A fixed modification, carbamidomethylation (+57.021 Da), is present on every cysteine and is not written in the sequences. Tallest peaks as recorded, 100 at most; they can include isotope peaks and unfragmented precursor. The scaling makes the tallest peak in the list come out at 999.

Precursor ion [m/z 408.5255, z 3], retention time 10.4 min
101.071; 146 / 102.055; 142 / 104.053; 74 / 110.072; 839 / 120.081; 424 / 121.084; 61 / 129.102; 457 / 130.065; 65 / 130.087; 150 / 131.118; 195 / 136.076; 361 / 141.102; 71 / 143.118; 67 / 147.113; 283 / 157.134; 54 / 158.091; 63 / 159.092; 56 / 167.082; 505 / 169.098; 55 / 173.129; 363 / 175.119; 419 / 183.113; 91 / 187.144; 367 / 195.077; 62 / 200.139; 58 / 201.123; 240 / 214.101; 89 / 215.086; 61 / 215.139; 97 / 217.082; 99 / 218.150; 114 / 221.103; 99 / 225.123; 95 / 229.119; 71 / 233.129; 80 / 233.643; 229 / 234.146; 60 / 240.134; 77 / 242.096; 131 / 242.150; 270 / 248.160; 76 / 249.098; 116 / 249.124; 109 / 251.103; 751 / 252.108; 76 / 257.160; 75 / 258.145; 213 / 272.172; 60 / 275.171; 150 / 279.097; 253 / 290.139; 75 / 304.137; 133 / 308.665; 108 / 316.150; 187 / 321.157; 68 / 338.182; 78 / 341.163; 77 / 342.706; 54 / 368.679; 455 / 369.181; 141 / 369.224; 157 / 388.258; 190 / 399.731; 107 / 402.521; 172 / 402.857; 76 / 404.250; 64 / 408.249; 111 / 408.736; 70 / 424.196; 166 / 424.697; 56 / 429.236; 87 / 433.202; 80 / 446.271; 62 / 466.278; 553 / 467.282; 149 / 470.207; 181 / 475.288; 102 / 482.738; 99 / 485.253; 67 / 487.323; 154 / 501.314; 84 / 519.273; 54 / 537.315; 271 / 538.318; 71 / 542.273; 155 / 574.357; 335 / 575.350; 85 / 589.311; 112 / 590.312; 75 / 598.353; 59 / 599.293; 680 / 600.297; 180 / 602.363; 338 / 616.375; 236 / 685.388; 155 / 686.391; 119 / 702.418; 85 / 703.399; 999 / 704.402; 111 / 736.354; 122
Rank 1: QMVEHGGFYR
P(correct): 99%
Lower-ranked matches: none found
PTMs: none
Chemical formula: C54H78N16O15S
Monoisotopic mass: 1222.5553 Da
Error: -0.5 ppm
Backbone bonds with an ion: 8 of 9
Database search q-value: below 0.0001
Protein's organism: Homo sapiens
Peak annotations:
110.072  imm. H
599.293  y_5
368.679  y_6^2
120.081  imm. F
175.119  y_1
136.076  imm. Y
470.207  b_4-18
600.297  y_5 13C
402.521  p-18^3
424.196  y_7-18^2
542.273  y_4
101.071  a_1
102.055  imm. E
369.181  y_6^2 13C
304.137  b_5-18^2
242.096  b_2-18
736.354  y_6
482.738  y_8^2
433.202  y_7^2
338.182  y_2
341.163  b_3-18
252.108  internal HGG
402.857  p-18^3 13C
104.053  imm. M
321.157  y_2-17
485.253  y_3
158.091  y_1-17
121.084  imm. F 13C
424.697  y_7-18^2 13C

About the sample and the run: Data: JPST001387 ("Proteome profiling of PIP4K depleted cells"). Taxon: Homo sapiens. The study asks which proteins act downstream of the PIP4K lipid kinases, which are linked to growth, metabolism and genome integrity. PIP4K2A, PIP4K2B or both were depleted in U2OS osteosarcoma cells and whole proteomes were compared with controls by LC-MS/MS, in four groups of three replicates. Recorded for this sample: strain: U2OS; material: cells. Digest: trypsin. Analysis was carried out on Q Exactive.